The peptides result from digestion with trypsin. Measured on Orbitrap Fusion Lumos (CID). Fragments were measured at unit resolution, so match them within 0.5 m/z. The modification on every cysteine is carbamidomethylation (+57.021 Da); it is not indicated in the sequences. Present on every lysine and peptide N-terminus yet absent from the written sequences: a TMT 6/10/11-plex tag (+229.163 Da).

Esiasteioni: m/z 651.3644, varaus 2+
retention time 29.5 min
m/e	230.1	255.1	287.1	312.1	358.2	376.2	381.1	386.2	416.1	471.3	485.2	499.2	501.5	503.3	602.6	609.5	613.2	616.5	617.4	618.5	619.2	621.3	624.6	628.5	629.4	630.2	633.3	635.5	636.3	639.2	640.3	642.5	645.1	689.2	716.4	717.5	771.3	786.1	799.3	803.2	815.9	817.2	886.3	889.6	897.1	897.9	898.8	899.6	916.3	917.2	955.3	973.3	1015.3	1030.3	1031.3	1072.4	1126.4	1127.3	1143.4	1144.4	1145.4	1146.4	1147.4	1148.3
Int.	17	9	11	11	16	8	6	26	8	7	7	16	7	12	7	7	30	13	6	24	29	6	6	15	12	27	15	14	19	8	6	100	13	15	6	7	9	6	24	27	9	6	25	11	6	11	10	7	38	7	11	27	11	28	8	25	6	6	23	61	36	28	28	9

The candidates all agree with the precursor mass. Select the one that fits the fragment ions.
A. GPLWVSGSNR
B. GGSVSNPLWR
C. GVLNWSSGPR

The answer is C. b and y ions matched in the spectrum: 5 for A, 4 for B and 15 for C.

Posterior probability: 99%
Labelled peaks: 642.5 -> p-H2O(2+); 916.3 -> y8; 613.2 -> b4; 1030.3 -> b8; 803.2 -> y7; 973.3 -> b7; 386.2 -> b2; 886.3 -> b6; 799.3 -> b5; 499.2 -> b3; 358.2 -> a2; 689.2 -> y6; 287.1 -> b1; 955.3 -> b7-H2O; 1015.3 -> y9; 771.3 -> a5; 1031.3 -> b8 isotope; 416.1 -> y4; 917.2 -> y8 isotope; 485.2 -> y5-H2O; 1127.3 -> b9; 786.1 -> y7-NH3